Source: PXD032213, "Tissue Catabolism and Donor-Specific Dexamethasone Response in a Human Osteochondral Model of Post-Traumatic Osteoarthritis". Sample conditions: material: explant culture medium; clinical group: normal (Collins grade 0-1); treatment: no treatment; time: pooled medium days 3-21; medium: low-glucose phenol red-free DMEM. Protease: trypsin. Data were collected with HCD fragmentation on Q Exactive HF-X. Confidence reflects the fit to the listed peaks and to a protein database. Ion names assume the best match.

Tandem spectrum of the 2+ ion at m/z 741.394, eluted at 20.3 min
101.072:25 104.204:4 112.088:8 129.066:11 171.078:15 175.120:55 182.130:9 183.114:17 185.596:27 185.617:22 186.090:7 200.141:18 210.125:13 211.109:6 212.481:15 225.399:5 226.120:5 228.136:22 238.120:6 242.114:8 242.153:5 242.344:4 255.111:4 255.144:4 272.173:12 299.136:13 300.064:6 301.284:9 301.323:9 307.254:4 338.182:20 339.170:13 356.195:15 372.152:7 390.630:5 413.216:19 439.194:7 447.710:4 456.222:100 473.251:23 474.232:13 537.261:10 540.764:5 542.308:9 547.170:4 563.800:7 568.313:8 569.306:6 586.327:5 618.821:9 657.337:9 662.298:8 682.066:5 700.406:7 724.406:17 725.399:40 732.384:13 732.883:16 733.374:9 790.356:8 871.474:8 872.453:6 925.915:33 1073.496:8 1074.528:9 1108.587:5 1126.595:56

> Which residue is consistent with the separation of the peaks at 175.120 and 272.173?
Observed difference: 97.053. Matching residue: proline (P). Residue mass: 97.053.

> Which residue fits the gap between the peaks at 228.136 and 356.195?
The spacing of 128.059 matches glutamine (Q), whose residue mass is 128.059.

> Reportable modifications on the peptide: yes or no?
No reportable modification.

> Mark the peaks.
* 101.072 = a1+
* 112.088 = Imm-R-NH3
* 175.120 = y1+
* 200.141 = a2+
* 210.125 = b2-H2O+
* 211.109 = b2-NH3+
* 228.136 = b2+
* 255.144 = y2-NH3+
* 272.173 = y2+
* 338.182 = b3-H2O+
* 339.170 = b3-NH3+
* 356.195 = b3+
* 542.308 = y5+
* 563.800 = y11++
* 618.821 = y12-H2O++
* 657.337 = y6+
* 732.384 = parent-H2O++
* 732.883 = parent-NH3++
* 871.474 = y8+
* 1108.587 = y11-H2O+
* 1126.595 = y11+

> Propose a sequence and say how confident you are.
QVQPSATLDAAQPR
Match confidence: 99%